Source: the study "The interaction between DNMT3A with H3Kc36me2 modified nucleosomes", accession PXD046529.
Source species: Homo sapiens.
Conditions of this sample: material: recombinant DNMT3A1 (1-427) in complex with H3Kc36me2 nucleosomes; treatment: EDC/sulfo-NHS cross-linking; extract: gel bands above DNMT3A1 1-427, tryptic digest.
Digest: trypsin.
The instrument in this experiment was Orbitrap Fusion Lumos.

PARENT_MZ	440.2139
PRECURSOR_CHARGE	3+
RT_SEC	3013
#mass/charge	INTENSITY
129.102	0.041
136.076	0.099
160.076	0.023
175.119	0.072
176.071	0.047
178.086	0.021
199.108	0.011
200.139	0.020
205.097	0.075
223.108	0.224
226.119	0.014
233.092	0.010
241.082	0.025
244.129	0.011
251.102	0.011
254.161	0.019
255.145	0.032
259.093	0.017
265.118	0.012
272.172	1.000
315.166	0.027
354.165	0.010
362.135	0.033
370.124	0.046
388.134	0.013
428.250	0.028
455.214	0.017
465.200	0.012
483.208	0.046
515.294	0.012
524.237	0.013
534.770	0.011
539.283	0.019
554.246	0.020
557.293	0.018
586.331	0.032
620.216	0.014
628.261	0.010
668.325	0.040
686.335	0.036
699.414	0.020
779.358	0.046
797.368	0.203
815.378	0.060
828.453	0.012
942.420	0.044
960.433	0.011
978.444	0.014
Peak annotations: Y immonium 136.076, y1 175.119, int AK 200.139, a2 223.108, b2-H2O 233.092, int E[-18.0106]E 241.082, int KD 244.129, b2 251.102, y2-H2O 254.161, y2-NH3 255.145, int EE 259.093, y2 272.172, int AKD 315.166, b3 362.135, int E[-18.0106]EE 370.124, int LAKD 428.250, int E[-18.0106]EEL 483.208, y4 515.294, b9++ 524.237, y9++ 534.770, y5 586.331, b5 620.216, y6 699.414, y7 828.453
Assignment: SYE[-18.0106]EELAKDPR
Confidence: toss-up, 55%
Not ruled out: SYEE[-18.0106]ELAKDPR, long shot, 30%; something else, long shot, 15%
The peaks do not settle the modification site.
Protein: Maltose/maltodextrin-binding periplasmic protein (malE, P0AEX9)
Protein positions: 332-342
Precursor neutral mass: 1317.620 Da